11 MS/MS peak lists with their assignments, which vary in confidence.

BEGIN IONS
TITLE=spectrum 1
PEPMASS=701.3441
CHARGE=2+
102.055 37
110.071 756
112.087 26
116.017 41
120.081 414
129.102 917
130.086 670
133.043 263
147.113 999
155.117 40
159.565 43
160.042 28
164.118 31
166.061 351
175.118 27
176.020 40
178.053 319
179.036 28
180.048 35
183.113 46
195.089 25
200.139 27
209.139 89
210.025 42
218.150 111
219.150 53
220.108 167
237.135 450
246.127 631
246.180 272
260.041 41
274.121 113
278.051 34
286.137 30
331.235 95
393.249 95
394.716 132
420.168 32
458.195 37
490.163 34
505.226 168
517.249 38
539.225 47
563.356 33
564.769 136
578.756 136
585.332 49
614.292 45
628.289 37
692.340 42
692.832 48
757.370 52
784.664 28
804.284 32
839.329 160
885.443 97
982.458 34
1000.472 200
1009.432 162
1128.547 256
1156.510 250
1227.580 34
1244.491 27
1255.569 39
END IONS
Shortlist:
- C[Carbamidomethyl]LKDGAGDVAFVK + a sodium ion in place of a proton (+21.982 Da) (site open) (90%)
Source protein: Serotransferrin (TF, P02787)
Measured neutral mass: 1400.674 Da
Fragment assignments: 120.081 [imm(F)], 129.102 [y1-H2O], 130.086 [y1-NH3], 133.043 [a1], 147.113 [y1], 246.127 [a2], 246.180 [y2], 274.121 [b2], 393.249 [y3], 420.168 [b8²⁺], 505.226 [b10²⁺], 517.249 [b4], 563.356 [y5], 578.756 [b11²⁺], 628.289 [b12²⁺], 692.340 [precursor-H2O²⁺], 692.832 [precursor-NH3²⁺], 839.329 [b8], 885.443 [y9], 982.458 [y10-H2O], 1000.472 [y10], 1009.432 [b10], 1128.547 [y11], 1156.510 [b11], 1227.580 [a12], 1255.569 [b12]

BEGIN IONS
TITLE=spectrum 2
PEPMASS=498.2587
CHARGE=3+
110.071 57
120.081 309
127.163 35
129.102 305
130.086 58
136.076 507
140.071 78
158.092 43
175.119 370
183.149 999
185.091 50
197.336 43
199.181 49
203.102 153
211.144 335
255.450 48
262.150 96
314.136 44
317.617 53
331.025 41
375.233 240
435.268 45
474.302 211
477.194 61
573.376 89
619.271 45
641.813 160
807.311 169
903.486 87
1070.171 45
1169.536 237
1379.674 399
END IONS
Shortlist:
- IPIEDGSGEVVLSR + a sodium ion in place of a proton (+21.982 Da) (site open) (90%)
Source protein: Complement C3 (C3, P01024)
Measured neutral mass: 1491.754 Da
Fragment assignments: 158.092 [y1-NH3], 175.119 [y1], 183.149 [a2], 211.144 [b2], 262.150 [y2], 375.233 [y3], 474.302 [y4], 477.194 [int(PIE[Cation:Na]D)], 573.376 [y5], 641.813 [y12²⁺], 903.486 [y9], 1169.536 [y11], 1379.674 [y13]

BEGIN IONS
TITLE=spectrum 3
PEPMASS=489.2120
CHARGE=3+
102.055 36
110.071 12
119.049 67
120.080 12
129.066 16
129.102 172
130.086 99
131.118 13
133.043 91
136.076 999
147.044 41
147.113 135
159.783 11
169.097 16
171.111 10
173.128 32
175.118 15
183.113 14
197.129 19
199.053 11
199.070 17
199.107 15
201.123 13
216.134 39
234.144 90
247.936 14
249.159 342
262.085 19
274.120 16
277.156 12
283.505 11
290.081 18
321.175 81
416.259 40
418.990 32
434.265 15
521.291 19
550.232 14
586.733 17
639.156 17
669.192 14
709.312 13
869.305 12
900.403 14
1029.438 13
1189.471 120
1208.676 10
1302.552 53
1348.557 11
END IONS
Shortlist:
- YIC[Carbamidomethyl]ENQDSISSK and a sodium ion in place of a proton (+21.982 Da), position not fixed by the fragments (90%)
Source protein: Albumin (ALB, P02768)
Measured neutral mass: 1464.614 Da
Fragment assignments: 102.055 [imm(E)], 129.102 [y1-H2O], 130.086 [y1-NH3], 133.043 [imm(C(cam))], 136.076 [imm(Y)], 147.113 [y1], 173.128 [int(SI-CO)], 183.113 [int(SI-H2O)], 201.123 [int(SI)], 216.134 [y2-H2O], 234.144 [y2], 249.159 [a2], 262.085 [int(C[Carbamidomethyl]E-CO)], 274.120 [int(IC[Carbamidomethyl])], 277.156 [b2], 290.081 [int(C[Carbamidomethyl]E)], 321.175 [y3], 434.265 [y4], 521.291 [y5], 586.733 [y10-NH3²⁺], 900.403 [y8], 1029.438 [y9], 1189.471 [y10], 1302.552 [y11]

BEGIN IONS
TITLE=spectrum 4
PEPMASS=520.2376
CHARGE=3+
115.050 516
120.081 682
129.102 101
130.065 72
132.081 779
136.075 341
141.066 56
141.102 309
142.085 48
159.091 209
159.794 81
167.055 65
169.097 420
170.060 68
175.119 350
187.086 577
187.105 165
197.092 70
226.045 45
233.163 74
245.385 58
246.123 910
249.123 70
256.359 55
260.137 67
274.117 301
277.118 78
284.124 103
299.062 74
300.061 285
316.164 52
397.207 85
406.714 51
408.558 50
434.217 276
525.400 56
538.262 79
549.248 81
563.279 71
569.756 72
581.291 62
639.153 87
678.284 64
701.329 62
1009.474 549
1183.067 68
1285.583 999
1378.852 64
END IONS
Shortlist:
- SWFEPLVEDMQR with a sodium ion in place of a proton (+21.982 Da) (unlocalised) (90%)
Source protein: Apolipoprotein E (APOE, P02649)
Measured neutral mass: 1557.691 Da
Fragment assignments: 120.081 [imm(F)], 159.091 [imm(W)], 175.119 [y1], 246.123 [a2], 249.123 [int(FE-CO)], 274.117 [b2], 277.118 [int(FE)], 434.217 [y3], 549.248 [y4], 569.756 [y9²⁺], 1009.474 [y8], 1285.583 [y10]

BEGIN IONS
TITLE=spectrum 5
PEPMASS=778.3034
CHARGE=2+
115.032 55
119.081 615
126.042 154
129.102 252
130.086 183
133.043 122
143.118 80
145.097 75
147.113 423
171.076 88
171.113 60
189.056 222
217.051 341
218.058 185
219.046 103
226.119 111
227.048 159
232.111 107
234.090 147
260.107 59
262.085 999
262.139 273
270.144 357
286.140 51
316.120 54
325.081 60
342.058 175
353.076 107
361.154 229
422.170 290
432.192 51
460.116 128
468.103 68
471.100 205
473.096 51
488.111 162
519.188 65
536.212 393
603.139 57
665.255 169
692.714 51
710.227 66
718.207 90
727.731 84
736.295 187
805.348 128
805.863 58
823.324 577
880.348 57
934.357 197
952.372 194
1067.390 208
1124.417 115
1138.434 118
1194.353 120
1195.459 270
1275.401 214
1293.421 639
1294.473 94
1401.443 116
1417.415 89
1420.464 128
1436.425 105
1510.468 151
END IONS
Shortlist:
- TC[Carbamidomethyl]VAD[Carbamidomethyl]ESAENC[Carbamidomethyl]DK (75%)
- none of these (25%)
Measured neutral mass: 1554.592 Da
Fragment assignments: 129.102 [y1-H2O], 130.086 [y1-NH3], 133.043 [imm(C(cam))], 143.118 [int(VA-CO)], 147.113 [y1], 171.113 [int(VA)], 232.111 [int(C[Carbamidomethyl]V-CO)], 234.090 [a2], 260.107 [int(C[Carbamidomethyl]V)], 262.085 [b2], 262.139 [y2], 361.154 [b3], 422.170 [y3], 432.192 [b4], 519.188 [y4-NH3], 536.212 [y4], 665.255 [y5], 736.295 [y6], 823.324 [y7], 934.357 [y8-H2O], 952.372 [y8], 1124.417 [y9], 1195.459 [y10], 1294.473 [b11]

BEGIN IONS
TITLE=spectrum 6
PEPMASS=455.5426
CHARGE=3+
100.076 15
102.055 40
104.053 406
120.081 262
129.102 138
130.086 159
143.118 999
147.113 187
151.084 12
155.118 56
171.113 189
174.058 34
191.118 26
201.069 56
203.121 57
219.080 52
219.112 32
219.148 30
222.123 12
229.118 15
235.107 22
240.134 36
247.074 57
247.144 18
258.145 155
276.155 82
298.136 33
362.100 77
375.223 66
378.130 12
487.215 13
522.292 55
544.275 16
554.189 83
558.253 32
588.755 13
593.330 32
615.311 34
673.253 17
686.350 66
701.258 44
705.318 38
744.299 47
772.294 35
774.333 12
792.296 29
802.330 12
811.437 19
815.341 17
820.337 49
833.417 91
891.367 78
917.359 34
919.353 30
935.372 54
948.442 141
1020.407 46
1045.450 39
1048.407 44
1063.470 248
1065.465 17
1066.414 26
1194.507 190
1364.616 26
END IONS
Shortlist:
- AVMDDFAAFVEK with a sodium ion in place of a proton (+21.982 Da) (unlocalised) (90%)
Source protein: Albumin (ALB, P02768)
Measured neutral mass: 1363.606 Da
Fragment assignments: 102.055 [imm(E)], 104.053 [imm(M)], 120.081 [imm(F)], 129.102 [y1-H2O], 130.086 [y1-NH3], 143.118 [a2], 147.113 [y1], 171.113 [b2], 191.118 [int(FA-CO)], 219.112 [int(FA)], 219.148 [int(FV-CO)], 229.118 [int(VE)], 247.144 [int(FV)], 258.145 [y2-H2O], 276.155 [y2], 375.223 [y3], 522.292 [y4], 554.189 [b5], 588.755 [y10-H2O²⁺], 593.330 [y5], 701.258 [b6], 744.299 [a7], 772.294 [b7], 811.437 [y7], 1045.450 [y9-H2O], 1063.470 [y9], 1194.507 [y10], 1364.616 [precursor]

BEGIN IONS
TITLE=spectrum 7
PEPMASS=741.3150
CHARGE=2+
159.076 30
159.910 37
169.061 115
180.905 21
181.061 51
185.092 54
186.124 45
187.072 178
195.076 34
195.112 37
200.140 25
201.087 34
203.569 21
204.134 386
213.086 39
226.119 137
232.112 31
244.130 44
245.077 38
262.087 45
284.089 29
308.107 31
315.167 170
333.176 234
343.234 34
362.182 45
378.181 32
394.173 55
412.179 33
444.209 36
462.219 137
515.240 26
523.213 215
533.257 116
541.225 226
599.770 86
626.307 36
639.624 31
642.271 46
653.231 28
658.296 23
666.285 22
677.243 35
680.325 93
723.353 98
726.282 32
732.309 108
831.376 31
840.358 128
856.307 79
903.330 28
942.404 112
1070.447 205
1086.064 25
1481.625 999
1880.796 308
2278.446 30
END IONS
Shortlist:
- ADD[Dehydrated]KETC[Carbamidomethyl]FAEEGK (65%)
- AD[Dehydrated]DKETC[Carbamidomethyl]FAEEGK (25%)
The peaks do not settle the modification site.
Source protein: Albumin (ALB, P02768)
Measured neutral mass: 1480.615 Da
Fragment assignments for the first candidate: 159.076 [a2], 169.061 [b2-H2O], 186.124 [y2-H2O], 187.072 [b2], 201.087 [int(AE)], 204.134 [y2], 226.119 [int(D[Dehydrated]K)], 262.087 [int(TC[Carbamidomethyl])], 284.089 [b3], 308.107 [int(C[Carbamidomethyl]F)], 315.167 [y3-H2O], 333.176 [y3], 394.173 [b4-H2O], 412.179 [b4], 444.209 [y4-H2O], 462.219 [y4], 515.240 [y5-H2O], 523.213 [b5-H2O], 533.257 [y5], 541.225 [b5], 599.770 [y10²⁺], 642.271 [b6], 680.325 [y6], 732.309 [precursor-H2O²⁺], 840.358 [y7], 1070.447 [y9], 1481.625 [precursor]

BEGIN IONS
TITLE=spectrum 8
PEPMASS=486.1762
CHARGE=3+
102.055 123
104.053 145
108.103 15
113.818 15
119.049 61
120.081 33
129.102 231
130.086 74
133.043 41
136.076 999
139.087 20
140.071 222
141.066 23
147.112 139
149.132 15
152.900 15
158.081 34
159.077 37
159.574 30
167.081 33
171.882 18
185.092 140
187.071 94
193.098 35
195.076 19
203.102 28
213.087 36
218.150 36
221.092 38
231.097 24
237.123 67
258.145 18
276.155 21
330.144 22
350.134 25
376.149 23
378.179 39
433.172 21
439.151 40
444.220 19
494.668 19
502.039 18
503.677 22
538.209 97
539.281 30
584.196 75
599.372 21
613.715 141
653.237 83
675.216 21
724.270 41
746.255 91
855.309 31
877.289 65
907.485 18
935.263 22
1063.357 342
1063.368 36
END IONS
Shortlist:
- ETYGEMADC[Carbamidomethyl]C[Carbamidomethyl]AK with a sodium ion in place of a proton (+21.982 Da) (unlocalised) (90%)
Source protein: Albumin (ALB, P02768)
Measured neutral mass: 1455.507 Da
Fragment assignments: 102.055 [a1], 104.053 [imm(M)], 129.102 [y1-H2O], 130.086 [y1-NH3], 133.043 [imm(C(cam))], 136.076 [imm(Y)], 147.112 [y1], 159.077 [int(GE-CO)], 187.071 [int(GE)], 193.098 [int(YG-CO)], 203.102 [a2], 213.087 [b2-H2O], 218.150 [y2], 221.092 [int(YG)], 231.097 [b2], 350.134 [int(YGE)], 376.149 [b3-H2O], 378.179 [y3], 433.172 [b4-H2O], 439.151 [y7²⁺], 494.668 [y8-H2O²⁺], 538.209 [y4], 613.715 [y10²⁺], 675.216 [y5], 746.255 [y6], 877.289 [y7], 1063.357 [y9]

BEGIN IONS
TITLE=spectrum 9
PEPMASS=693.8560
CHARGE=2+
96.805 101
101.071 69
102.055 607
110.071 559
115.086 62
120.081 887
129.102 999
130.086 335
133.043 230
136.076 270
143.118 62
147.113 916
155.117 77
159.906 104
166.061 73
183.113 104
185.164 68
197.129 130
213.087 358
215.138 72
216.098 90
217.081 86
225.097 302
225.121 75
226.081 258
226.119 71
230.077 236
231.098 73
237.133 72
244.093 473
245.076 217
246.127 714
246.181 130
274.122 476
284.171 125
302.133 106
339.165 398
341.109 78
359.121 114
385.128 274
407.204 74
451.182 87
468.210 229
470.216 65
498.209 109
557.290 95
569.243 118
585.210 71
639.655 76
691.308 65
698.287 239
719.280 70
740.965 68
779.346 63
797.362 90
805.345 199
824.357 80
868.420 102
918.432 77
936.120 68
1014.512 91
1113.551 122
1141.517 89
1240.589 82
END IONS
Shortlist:
- C[Carbamidomethyl]LVEKGDVAFVK + a sodium ion in place of a proton (+21.982 Da) (site open) (40%)
- none of these (60%)
Measured neutral mass: 1385.697 Da
Fragment assignments: 120.081 [imm(F)], 129.102 [y1-H2O], 130.086 [y1-NH3], 133.043 [a1], 147.113 [y1], 246.127 [a2], 246.181 [y2], 274.122 [b2], 557.290 [y10²⁺], 691.308 [b6-H2O], 824.357 [b7], 1014.512 [y9], 1141.517 [b10], 1240.589 [b11]

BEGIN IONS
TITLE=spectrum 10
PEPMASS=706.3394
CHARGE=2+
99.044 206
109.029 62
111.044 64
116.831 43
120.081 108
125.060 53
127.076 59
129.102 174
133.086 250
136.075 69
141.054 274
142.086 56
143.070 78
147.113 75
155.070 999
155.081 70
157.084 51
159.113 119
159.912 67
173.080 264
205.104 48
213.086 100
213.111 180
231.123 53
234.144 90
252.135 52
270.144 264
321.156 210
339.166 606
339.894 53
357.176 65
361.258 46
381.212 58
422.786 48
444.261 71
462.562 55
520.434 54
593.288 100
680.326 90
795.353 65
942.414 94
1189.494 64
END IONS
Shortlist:
- [Formyl]-LQSLFDSPDFSK (90%)
PTMs: formylation on the N-terminus
Chemical formula: C64H94N14O22
Calculated mass: 1410.6667 Da
Error: -1.7 ppm
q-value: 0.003
Source protein: Pigment epithelium-derived factor (SERPINF1, P36955)
Measured neutral mass: 1410.664 Da
Fragment assignments: 120.081 [imm(F)], 129.102 [y1-H2O], 142.086 [b1], 147.113 [y1], 234.144 [y2], 252.135 [b2-H2O], 270.144 [b2], 339.166 [b3-H2O], 357.176 [b3], 381.212 [y3], 593.288 [y5], 680.326 [y6], 795.353 [y7], 942.414 [y8]

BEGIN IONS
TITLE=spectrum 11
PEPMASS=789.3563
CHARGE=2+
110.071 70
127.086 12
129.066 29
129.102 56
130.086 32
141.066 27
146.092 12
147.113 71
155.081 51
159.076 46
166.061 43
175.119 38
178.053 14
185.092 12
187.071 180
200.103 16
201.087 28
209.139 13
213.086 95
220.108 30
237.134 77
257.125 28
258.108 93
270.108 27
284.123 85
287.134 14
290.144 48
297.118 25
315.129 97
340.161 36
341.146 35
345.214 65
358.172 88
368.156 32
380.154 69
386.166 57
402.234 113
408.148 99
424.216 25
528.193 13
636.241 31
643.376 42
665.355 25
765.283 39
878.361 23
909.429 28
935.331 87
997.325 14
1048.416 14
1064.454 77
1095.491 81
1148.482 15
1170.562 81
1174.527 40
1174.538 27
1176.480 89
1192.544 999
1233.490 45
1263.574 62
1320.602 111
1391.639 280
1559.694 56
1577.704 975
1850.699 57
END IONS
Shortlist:
- GEAGAPGEEDIQGPTK with a sodium ion in place of a proton (+21.982 Da); the site is not settled (90%)
Source protein: Secretogranin-1 (CHGB, P05060)
Measured neutral mass: 1576.698 Da
Fragment assignments: 127.086 [int(PG-CO)], 129.066 [int(AG)], 129.102 [y1-H2O], 130.086 [y1-NH3], 147.113 [y1], 155.081 [int(PG)], 159.076 [a2], 187.071 [b2], 200.103 [int(AGA)], 201.087 [int(EA)], 258.108 [b3], 284.123 [int(PGE)], 287.134 [a4], 297.118 [b4-H2O], 315.129 [b4], 345.214 [y3], 358.172 [a5], 368.156 [b5-H2O], 386.166 [b5], 402.234 [y4], 643.376 [y6], 909.429 [y8], 935.331 [b10], 1048.416 [b11], 1095.491 [y10], 1148.482 [a12], 1174.538 [y11-H2O], 1176.480 [b12], 1192.544 [y11], 1233.490 [b13], 1263.574 [y12], 1320.602 [y13], 1391.639 [y14], 1577.704 [precursor]

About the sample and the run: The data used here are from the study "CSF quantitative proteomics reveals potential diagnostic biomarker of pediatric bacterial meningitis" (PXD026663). Organism(s): Homo sapiens. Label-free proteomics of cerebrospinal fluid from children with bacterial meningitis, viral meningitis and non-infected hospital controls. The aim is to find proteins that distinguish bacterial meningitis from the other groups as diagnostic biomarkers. Digestion: trypsin. Instrument | Q Exactive. Fragment peaks have been charge-reduced to 1+ wherever their charge could be determined.